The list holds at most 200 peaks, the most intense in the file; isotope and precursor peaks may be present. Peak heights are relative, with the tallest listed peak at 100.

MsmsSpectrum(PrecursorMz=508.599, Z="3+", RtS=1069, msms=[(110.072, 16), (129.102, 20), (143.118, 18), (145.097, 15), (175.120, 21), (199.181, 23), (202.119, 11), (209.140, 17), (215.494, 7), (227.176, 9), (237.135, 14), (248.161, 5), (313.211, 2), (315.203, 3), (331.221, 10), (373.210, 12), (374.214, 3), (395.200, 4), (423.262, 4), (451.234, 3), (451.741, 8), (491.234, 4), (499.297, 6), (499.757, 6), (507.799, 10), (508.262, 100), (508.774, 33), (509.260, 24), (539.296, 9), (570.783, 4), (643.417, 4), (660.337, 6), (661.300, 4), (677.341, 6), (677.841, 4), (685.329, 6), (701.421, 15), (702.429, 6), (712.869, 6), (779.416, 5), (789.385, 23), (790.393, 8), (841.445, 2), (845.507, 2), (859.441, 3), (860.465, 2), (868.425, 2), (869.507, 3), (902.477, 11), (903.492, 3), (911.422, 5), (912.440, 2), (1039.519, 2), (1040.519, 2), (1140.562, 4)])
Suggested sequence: VANVTKEDQPGHTK (99%)
Chemical formula: C64H106N20O23 | Intensity explained: 18% | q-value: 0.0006 | Neutral mass: 1522.775 Da | Order not fixed by the main ion series: N3-V4, E7-Q9, P10-H12, T13-K14
Explained peaks: y(2) = 248.161 | y(5) = 539.296 | y(8) = 911.422 | y(9) = 1039.519 | y(10) = 1140.562 | y(10)²⁺ = 570.783 | y(12)²⁺ = 677.341 | y(13)²⁺ = 712.869 | y(1)-H2O = 129.102 | a(2) = 143.118 | immonium H = 110.072 | y(12)²⁺+i = 677.841 | y(9)+i = 1040.519

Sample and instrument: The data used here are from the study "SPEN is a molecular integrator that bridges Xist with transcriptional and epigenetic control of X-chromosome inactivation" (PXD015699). Derived from Mus musculus. The sample: material: nuclear extract; extract: GFP-trap immunoprecipitate. The proteins were cleaved with trypsin. Instrument = Q Exactive HF-X; fragmentation = HCD.